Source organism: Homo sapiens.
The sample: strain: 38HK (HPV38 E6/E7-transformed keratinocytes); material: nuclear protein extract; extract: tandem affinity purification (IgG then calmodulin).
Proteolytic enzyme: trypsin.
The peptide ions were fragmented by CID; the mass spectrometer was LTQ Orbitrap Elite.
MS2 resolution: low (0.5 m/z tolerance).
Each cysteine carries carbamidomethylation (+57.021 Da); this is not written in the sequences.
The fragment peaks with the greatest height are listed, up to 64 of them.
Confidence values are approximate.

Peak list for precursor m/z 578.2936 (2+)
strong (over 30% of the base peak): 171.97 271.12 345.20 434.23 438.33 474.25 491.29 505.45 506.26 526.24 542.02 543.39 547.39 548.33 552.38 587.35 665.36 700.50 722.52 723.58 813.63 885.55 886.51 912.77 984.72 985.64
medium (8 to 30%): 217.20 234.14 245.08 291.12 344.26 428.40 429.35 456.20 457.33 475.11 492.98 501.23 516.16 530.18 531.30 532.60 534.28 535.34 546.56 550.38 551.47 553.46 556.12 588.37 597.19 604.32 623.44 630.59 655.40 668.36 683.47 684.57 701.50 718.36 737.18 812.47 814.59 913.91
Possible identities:
#1 [Carbamyl]-QVYGLNFGSK	0.90
Formula: C52H78N14O16
Mass error: +0.5 ppm
Share of listed intensity explained: 46%
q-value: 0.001
From protein: Protein enabled homolog (ENAH, Q8N8S7)
Residues: 85-94
Precursor neutral mass: 1154.573 Da
Order taken from the database: S9-K10
Peak assignments:
y7: 722.52
y5: 552.38
y8: 885.55
b2: 271.12
b3: 434.23
y9: 984.72
b4-NH3: 474.25
b1: 171.97
b4: 491.29
y8 13C: 886.51
y6: 665.36
y7 13C: 723.58
y9 13C: 985.64
y4: 438.33
y2-NH3: 217.20
y9²⁺: 492.98
y3: 291.12
b5: 604.32
y5 13C: 553.46
y5-H2O: 534.28
b6: 718.36
y2: 234.14